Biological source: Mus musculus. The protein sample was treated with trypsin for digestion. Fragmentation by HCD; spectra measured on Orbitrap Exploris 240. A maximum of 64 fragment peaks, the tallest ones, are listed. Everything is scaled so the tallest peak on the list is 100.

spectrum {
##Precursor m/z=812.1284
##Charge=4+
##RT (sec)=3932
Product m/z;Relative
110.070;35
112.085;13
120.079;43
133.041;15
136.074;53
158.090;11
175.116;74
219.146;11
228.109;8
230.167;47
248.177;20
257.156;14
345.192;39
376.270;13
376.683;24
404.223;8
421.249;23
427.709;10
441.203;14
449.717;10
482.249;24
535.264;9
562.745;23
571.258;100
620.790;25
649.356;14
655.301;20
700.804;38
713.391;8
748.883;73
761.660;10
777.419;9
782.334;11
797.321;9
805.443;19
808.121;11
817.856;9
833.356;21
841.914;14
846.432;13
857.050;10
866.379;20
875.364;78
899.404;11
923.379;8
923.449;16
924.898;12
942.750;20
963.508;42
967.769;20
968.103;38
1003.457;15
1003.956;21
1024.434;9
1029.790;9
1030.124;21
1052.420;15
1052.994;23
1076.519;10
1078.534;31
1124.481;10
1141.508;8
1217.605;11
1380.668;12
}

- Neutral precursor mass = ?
  The m/z less the proton mass (1.00728), all multiplied by 4, is 3244.484 Da.

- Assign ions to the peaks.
  175.116 y1 +R | 421.249 y3 +FV | 649.356 y5 +VE | 805.443 y7 +GV | 963.508 y9 +GT | 1078.534 y10 +D | 748.883 y13^2+ +VYR | 841.914 y15^2+ +AD | 923.449 y16^2+ +Y | 1003.457 y17^2+ +C[Carbamidomethyl] | 1052.994 y18^2+ +V | 967.769 y25^3+ | 345.192 b1 +[TMT6plex]-D | 482.249 b2 +H | 449.717 b5^2+ +MRE | 1141.508 b8 +AGD | 571.258 b8^2+ | 620.790 b9^2+ +V | 700.804 b10^2+ +C[Carbamidomethyl] | 782.334 b11^2+ +Y | 817.856 b12^2+ +A | 875.364 b13^2+ +D | 924.898 b14^2+ +V | 761.660 b17^3+ +YRD | 833.356 b20^3+ +GTG | 866.379 b21^3+ +V | 899.404 b22^3+ +V | 158.090 y1-NH3 | 257.156 y2-NH3 | 404.223 y3-NH3 | 1217.605 y11-NH3 | 1380.668 y12-NH3 | 376.683 b4-NH3^2+ | 441.203 b5-NH3^2+ | 1124.481 b8-NH3 | 562.745 b8-NH3^2+ | 110.070 imm(H) | 112.085 imm(R-NH3) | 120.079 imm(F) | 133.041 imm(C(cam)) | 136.074 imm(Y) | 230.167 whole tag | 968.103 y25^3+ 13C | 1003.956 y17^2+ 13C

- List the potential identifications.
  [TMT6plex]-DHMREAGDVC[Carbamidomethyl]YADVYRDGTGVVEFVR
Match probability: 99%